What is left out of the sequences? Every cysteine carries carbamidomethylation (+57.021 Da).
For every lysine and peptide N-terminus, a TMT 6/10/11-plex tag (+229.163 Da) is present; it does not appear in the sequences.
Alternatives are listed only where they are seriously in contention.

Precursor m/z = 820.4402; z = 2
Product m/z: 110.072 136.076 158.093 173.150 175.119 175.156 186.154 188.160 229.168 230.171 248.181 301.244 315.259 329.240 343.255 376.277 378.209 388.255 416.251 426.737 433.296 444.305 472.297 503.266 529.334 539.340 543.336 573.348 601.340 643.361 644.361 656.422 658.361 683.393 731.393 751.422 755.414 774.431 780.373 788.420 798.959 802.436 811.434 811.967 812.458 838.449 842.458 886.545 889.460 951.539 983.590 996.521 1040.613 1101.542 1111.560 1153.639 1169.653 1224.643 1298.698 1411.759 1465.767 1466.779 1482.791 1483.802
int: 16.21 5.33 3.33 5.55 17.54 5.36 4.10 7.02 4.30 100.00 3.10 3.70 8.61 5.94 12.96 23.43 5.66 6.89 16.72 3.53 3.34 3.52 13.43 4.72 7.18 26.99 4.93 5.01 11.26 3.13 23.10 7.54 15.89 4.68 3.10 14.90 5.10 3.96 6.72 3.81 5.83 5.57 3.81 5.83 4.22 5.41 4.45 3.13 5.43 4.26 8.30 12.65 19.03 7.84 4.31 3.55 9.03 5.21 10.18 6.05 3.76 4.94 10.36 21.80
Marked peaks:
* 376.277 = y1
* 539.340 = y2
* 751.422 = y4
* 838.449 = y5
* 996.521 = y7
* 1111.560 = y8
* 1224.643 = y9
* 416.251 = b1
* 529.334 = b2
* 644.361 = b3
* 802.436 = b5
* 889.460 = b6
* 1101.542 = b8
* 388.255 = a1
* 774.431 = a5
* 811.434 = prec-H2O^2
* 136.076 = imm(Y)
* 230.171 = cleaved tag
Peptide candidates:
1) WLDGTSPDYK | 0.99
Chemical formula: C70[13C]8H116N14[15N]2O22 | Calculated mass: 1638.8659 Da | Error: -0.0 ppm | Explained intensity: 46% | Bond coverage: 7 of 9 | Source protein: Collectin-12 (COLEC12, Q5KU26) | Neutral mass: 1638.866 Da
Another precursor seems to contribute: LEEGPPVTTVLTR [z=2] - y1 175.119, b2 472.297, b3 601.340, b4 658.361, b5 755.414, b7 951.539, y9 983.590, y10 1040.613, b9 1153.639, y11 1169.653, y12 1298.698

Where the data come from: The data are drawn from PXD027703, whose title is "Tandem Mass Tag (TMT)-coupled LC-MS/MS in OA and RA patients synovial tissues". The sample was obtained from Homo sapiens. The sample: run type: fraction series; material: synovial tissue; mixed groups: rheumatoid arthritis pools and osteoarthritis pools; extract: high pH reversed-phase peptide fraction. Digested with trypsin. Mass spectrometer Q Exactive, fragmentation HCD.